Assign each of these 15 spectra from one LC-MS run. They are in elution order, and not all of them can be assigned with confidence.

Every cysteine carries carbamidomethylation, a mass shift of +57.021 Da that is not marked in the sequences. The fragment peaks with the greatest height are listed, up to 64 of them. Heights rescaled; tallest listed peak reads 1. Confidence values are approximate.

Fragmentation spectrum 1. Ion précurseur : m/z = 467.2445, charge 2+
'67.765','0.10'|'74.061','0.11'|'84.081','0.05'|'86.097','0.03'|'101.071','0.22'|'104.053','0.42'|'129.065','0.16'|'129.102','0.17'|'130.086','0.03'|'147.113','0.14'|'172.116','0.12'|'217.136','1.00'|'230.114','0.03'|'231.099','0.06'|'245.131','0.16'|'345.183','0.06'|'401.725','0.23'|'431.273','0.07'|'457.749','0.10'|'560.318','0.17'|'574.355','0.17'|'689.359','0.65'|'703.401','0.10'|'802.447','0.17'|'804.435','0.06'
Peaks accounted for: 147.113 -> y1, 431.273 -> y3, 560.318 -> y4, 689.359 -> y5, 345.183 -> y5++, 802.447 -> y6, 401.725 -> y6++, 245.131 -> b2, 129.102 -> y1-H2O, 130.086 -> y1-NH3, 217.136 -> a2, 84.081 -> immonium K-NH3, 86.097 -> immonium L/I, 101.071 -> immonium Q, 104.053 -> immonium M
Suggested sequence: MLEEQRK (possible); else MIEEQRK (possible)

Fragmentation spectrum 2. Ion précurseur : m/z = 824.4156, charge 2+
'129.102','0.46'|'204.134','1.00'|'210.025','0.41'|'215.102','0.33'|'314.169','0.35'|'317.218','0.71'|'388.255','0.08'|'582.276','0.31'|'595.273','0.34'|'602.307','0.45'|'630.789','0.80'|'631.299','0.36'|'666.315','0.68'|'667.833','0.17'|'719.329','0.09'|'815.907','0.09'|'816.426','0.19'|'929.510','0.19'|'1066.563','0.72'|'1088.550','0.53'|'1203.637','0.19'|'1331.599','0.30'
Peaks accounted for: 204.134 -> y2, 317.218 -> y3, 388.255 -> y4, 816.426 -> y8, 929.510 -> y9, 1066.563 -> y10, 1203.637 -> y11, 602.307 -> y11++, 667.833 -> y12++, 215.102 -> b2, 314.169 -> b3, 582.276 -> b5, 719.329 -> b6, 595.273 -> b10++, 630.789 -> b11++, 1331.599 -> b12, 666.315 -> b12++, 129.102 -> y1-H2O, 815.907 -> precursor-NH3++
Suggested sequence: DVVMHHLDNQAALGK (confident)

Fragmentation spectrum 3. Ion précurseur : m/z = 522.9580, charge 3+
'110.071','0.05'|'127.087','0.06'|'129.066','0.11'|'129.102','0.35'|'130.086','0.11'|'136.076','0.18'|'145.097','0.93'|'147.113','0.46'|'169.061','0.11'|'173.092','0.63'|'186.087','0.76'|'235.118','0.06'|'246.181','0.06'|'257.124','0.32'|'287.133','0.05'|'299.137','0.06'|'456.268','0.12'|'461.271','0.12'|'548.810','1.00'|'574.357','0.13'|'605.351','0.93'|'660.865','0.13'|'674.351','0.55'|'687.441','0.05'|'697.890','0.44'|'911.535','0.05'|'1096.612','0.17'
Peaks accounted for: 147.113 -> y1, 246.181 -> y2, 461.271 -> y4, 574.357 -> y5, 687.441 -> y6, 911.535 -> y8, 456.268 -> y8++, 1096.612 -> y10, 548.810 -> y10++, 605.351 -> y11++, 697.890 -> y13++, 173.092 -> b2, 129.102 -> y1-H2O, 130.086 -> y1-NH3, 660.865 -> y12-NH3++, 145.097 -> a2, 186.087 -> int GQ, 287.133 -> int TGQ, 110.071 -> immonium H
Suggested sequence: ATGQLGQSHLLSQVK (confident)

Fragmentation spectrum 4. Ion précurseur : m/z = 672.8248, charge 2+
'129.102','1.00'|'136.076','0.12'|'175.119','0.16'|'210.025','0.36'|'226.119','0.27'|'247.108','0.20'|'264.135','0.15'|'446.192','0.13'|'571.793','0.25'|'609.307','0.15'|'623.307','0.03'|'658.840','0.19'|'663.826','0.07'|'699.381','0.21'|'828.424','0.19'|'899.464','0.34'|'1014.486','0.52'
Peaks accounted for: 175.119 -> y1, 699.381 -> y5, 828.424 -> y6, 899.464 -> y7, 1014.486 -> y8, 571.793 -> y9++, 446.192 -> b4, 663.826 -> precursor-H2O++, 136.076 -> immonium Y
Suggested sequence: SDKDAEFTYIR (confident)

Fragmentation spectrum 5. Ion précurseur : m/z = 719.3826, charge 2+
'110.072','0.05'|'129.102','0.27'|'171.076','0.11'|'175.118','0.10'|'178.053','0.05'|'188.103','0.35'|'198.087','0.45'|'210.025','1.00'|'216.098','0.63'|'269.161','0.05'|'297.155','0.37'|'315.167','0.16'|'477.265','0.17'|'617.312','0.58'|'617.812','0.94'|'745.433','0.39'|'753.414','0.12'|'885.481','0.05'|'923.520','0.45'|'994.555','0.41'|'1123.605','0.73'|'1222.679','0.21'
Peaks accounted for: 477.265 -> y5, 753.414 -> y7, 923.520 -> y9, 994.555 -> y10, 1123.605 -> y11, 1222.679 -> y12, 216.098 -> b2, 315.167 -> b3, 129.102 -> y1-H2O, 198.087 -> b2-H2O, 297.155 -> b3-H2O, 188.103 -> a2
Suggested sequence: NTVEAGLYITAGTK (probable)

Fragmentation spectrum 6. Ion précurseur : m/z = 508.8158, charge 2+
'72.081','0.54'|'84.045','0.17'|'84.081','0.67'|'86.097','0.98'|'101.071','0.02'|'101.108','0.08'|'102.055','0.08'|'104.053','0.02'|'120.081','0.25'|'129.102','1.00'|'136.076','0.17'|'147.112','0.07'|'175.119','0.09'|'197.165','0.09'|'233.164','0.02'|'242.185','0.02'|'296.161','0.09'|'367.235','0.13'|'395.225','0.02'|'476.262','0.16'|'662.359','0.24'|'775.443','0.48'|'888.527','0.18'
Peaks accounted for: 175.119 -> y1, 476.262 -> y4, 662.359 -> y6, 775.443 -> y7, 888.527 -> y8, 242.185 -> b2, 101.108 -> a1, 72.081 -> immonium V, 84.081 -> immonium K-NH3, 86.097 -> immonium L/I, 120.081 -> immonium F
Suggested sequence: KLLSVPGFR (confident)

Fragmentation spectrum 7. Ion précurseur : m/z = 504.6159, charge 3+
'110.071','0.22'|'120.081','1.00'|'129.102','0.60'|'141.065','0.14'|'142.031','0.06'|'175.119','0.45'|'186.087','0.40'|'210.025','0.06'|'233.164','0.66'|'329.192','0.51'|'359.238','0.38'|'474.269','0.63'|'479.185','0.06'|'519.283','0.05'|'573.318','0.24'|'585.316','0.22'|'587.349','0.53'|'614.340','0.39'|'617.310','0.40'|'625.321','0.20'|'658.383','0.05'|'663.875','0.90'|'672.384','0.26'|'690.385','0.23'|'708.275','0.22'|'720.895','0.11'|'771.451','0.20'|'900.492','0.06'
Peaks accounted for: 175.119 -> y1, 359.238 -> y3, 474.269 -> y4, 587.349 -> y5, 658.383 -> y6, 614.340 -> y11++, 663.875 -> y12++, 720.895 -> y13++, 186.087 -> b2
Suggested sequence: ANVDRINAAIDAIR (confident)

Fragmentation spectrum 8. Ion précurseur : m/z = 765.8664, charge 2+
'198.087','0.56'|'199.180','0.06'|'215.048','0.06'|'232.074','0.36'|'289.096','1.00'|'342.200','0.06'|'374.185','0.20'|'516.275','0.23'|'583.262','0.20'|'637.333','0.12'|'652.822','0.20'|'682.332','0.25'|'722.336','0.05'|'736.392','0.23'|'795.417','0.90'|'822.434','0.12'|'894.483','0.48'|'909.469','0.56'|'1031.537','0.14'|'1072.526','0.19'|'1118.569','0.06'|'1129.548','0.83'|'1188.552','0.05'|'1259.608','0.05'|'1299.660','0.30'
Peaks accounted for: 822.434 -> y8, 909.469 -> y9, 1072.526 -> y10, 1129.548 -> y11, 1299.660 -> y13, 232.074 -> b2, 289.096 -> b3
Suggested sequence: ACGLGYSADVTAAFK (probable)
Probably mixed in: LLDASHVIVFCTR [z=2] - 342.200 -> b3, 583.262 -> y4, 637.333 -> b6, 682.332 -> y5, 795.417 -> y6, 894.483 -> y7, 1031.537 -> y8, 1118.569 -> y9

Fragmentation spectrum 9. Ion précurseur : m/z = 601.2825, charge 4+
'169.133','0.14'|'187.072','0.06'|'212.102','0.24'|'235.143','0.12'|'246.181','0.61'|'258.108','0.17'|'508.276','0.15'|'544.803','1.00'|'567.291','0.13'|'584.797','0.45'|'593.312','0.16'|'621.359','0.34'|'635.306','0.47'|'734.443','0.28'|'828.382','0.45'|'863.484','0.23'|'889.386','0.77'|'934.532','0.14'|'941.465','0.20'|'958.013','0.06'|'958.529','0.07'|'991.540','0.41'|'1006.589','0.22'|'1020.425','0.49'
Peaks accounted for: 828.382 -> y7, 941.465 -> y8, 635.306 -> y12++, 889.386 -> b7, 1020.425 -> b8, 258.108 -> int GEA
Suggested sequence: GFRYSYDMLGEAALTEHDAQK (probable)

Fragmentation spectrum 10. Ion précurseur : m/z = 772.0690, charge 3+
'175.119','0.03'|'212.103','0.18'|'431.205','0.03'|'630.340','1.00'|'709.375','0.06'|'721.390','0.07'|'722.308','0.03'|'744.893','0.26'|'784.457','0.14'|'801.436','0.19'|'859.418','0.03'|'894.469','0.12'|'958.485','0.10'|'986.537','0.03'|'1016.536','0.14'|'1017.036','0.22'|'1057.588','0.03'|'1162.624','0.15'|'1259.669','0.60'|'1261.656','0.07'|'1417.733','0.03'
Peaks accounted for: 175.119 -> y1, 1162.624 -> y10, 1259.669 -> y11, 630.340 -> y11++, 1417.733 -> y13, 709.375 -> y13++, 744.893 -> y14++, 801.436 -> y15++, 894.469 -> y16++, 1016.536 -> y18++, 212.103 -> int PN, 431.205 -> int PFW, 1017.036 -> y18++ isotope
Suggested sequence: APNPFWLASAPPTDKAYNVVR (probable)

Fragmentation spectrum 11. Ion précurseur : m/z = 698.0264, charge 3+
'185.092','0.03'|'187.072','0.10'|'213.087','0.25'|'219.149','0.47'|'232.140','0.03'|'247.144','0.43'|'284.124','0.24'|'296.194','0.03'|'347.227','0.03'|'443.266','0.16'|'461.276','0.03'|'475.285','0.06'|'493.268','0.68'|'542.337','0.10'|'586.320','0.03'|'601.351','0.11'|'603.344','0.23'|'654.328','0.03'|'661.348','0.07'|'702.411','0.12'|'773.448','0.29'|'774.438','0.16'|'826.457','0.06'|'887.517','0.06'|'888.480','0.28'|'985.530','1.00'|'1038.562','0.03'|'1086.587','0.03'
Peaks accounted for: 347.227 -> y3, 475.285 -> y4, 603.344 -> y5, 702.411 -> y6, 773.448 -> y7, 888.480 -> y8, 985.530 -> y9, 493.268 -> y9++, 1086.587 -> y10, 247.144 -> b2, 461.276 -> b4, 586.320 -> y5-NH3, 443.266 -> b4-H2O, 542.337 -> b5-H2O, 219.149 -> a2, 185.092 -> int PD-CO, 187.072 -> int GE, 213.087 -> int PD, 284.124 -> int PDA
Suggested sequence: VFITVMGEETPDAVQQSLK (confident)

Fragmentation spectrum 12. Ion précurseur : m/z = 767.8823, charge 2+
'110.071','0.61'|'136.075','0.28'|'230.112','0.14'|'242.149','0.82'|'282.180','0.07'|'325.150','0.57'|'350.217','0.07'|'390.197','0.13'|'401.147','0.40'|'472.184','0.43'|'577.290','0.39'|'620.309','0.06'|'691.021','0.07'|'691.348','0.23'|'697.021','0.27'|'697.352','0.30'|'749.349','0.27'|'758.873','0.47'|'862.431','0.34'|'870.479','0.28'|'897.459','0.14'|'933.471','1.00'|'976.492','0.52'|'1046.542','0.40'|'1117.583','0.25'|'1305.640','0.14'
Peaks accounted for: 390.197 -> y3, 620.309 -> y5, 749.349 -> y6, 862.431 -> y7, 933.471 -> y8, 1046.542 -> y9, 1117.583 -> y10, 1305.640 -> y12, 230.112 -> b2, 401.147 -> b4-NH3, 472.184 -> b5-NH3, 897.459 -> b9-H2O, 758.873 -> precursor-H2O++
Suggested sequence: QTGMALAIEMVQDK (confident)

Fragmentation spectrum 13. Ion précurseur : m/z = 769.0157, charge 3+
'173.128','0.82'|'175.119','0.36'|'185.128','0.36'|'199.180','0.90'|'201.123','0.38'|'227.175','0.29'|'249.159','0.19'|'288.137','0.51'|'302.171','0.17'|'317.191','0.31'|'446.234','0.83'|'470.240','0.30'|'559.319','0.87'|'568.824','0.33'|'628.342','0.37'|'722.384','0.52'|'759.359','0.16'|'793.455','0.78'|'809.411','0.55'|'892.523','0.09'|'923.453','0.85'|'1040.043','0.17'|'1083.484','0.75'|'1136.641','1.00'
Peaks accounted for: 175.119 -> y1, 317.191 -> y3, 446.234 -> y4, 559.319 -> y5, 722.384 -> y6, 809.411 -> y7, 923.453 -> y8, 1083.484 -> y9, 201.123 -> b2, 302.171 -> b3, 470.240 -> b4-H2O, 173.128 -> a2
Suggested sequence: TVTWIGDGFNMCNSYIEAAR (confident)

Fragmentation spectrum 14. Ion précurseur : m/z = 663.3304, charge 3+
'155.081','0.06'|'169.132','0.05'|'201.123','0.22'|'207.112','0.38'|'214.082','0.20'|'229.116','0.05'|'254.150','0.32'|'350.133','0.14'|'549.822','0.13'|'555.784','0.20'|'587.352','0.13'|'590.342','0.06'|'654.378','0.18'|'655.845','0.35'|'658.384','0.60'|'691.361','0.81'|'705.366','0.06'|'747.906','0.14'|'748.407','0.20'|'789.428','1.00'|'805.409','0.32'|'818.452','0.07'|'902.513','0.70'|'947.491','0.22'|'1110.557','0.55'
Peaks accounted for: 590.342 -> y5, 705.366 -> y6, 818.452 -> y7, 947.491 -> y8, 1110.557 -> y9, 555.784 -> y9++, 655.845 -> y11++, 691.361 -> y12++, 747.906 -> y13++, 805.409 -> y14++, 214.082 -> b3-H2O, 201.123 -> int SI, 229.116 -> int DI, 350.133 -> int SFD, 748.407 -> y13++ isotope
Suggested sequence: GSSFDIASIYELDKVMGR (confident)

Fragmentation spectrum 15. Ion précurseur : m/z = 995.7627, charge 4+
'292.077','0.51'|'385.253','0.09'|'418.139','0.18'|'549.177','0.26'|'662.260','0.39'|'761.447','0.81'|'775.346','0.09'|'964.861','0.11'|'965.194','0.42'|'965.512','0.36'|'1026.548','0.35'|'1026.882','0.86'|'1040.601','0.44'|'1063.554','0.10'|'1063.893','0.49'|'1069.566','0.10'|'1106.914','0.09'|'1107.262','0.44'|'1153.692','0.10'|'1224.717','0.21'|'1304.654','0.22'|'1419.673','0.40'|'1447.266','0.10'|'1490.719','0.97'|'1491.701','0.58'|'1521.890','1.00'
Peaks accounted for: 385.253 -> y3, 1040.601 -> y8, 1153.692 -> y9, 1224.717 -> y10, 1521.890 -> y13, 761.447 -> y13++, 964.861 -> y25+++, 1026.548 -> y28+++, 1106.914 -> y30+++, 292.077 -> b2, 549.177 -> b4, 662.260 -> b5, 775.346 -> b6, 418.139 -> int CEQ, 1026.882 -> y28+++ isotope
Suggested sequence: MCEQLLQGGAPGLHFYTLNQAEPSLAIWNNLKLPR (probable)

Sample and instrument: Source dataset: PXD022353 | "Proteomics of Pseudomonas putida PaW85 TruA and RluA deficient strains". The sample was taken from Pseudomonas putida KT2440. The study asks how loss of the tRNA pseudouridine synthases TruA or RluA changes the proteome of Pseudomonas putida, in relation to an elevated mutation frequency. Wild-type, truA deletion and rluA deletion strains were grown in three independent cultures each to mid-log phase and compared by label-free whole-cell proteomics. Sample conditions: strain: PaW85 (KT2440 isogenic); material: whole cells; genotype: truA deletion; medium: M9 glucose + casamino acids; time: mid-log phase. Peptides were produced with trypsin as the protease. Source instrument: LTQ Orbitrap XL.